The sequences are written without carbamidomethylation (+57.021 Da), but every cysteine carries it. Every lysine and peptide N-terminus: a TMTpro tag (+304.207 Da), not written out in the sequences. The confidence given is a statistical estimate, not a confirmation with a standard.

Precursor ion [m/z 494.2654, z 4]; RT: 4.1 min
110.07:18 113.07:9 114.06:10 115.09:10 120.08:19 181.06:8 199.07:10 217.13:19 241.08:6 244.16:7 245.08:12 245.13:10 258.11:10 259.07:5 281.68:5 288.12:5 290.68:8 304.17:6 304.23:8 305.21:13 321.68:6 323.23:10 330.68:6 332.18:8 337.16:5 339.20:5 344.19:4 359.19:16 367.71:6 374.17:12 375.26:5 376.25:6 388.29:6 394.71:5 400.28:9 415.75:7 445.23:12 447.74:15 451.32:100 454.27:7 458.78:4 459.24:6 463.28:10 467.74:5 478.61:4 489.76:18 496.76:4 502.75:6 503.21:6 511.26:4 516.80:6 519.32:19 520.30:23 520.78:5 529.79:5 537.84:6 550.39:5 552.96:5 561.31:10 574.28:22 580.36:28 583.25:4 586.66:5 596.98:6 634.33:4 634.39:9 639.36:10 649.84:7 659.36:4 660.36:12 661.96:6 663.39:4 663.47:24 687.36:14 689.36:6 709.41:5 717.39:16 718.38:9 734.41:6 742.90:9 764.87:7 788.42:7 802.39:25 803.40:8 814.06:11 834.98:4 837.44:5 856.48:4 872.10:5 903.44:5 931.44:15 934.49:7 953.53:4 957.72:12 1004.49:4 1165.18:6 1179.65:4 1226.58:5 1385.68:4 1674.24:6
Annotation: 451.32 -> y1 +K, 580.36 -> y2 +E, 290.68 -> y2^2+, 709.41 -> y3 +E, 856.48 -> y4 +F, 953.53 -> y5 +P, 520.78 -> y6^2+ +S, 376.25 -> b1 +A, 463.28 -> b2 +S, 520.30 -> b3 +G, 339.20 -> b4^2+ +R[+0.9840], 734.41 -> b5 +G, 367.71 -> b5^2+, 934.49 -> b7 +AE, 467.74 -> b7^2+, 511.26 -> b8^2+ +S, 281.68 -> y2-H2O^2+, 660.36 -> b4-NH3, 330.68 -> b4-NH3^2+, 717.39 -> b5-NH3, 359.19 -> b5-NH3^2+, 788.42 -> b6-NH3, 394.71 -> b6-NH3^2+, 459.24 -> b7-NH3^2+, 1004.49 -> b8-NH3, 502.75 -> b8-NH3^2+, 489.76 -> p-H2O^4+, 258.11 -> int GAE, 288.12 -> int AES, 374.17 -> int PFE, 503.21 -> int PFEE, 120.08 -> imm F, 305.21 -> whole tag
Leading candidate: ASGR[+0.9840]GAESPFEEK
Match confidence: 0.85
PTMs: citrullination on R4 | Molecular formula: C73[13C]14H138N18[15N]4O29 | Intensity explained: 41% | Cleavages seen: 11 of 12 | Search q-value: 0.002 | Protein match: Microtubule-associated protein 1B (MAP1B, P46821) | Residues: 1420-1432 | Protein's organism: Homo sapiens | Measured neutral mass: 1973.032 Da | Order taken from the database: A6-E7

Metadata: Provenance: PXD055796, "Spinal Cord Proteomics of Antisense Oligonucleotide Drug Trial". The analysed material came from Homo sapiens. The sample: run type: fraction series; material: spinal cord tissue; extract: high-pH reversed-phase peptide fraction; fraction: 54. The digest was prepared with trypsin. Fragment spectra were generated by HCD and measured on Orbitrap Astral.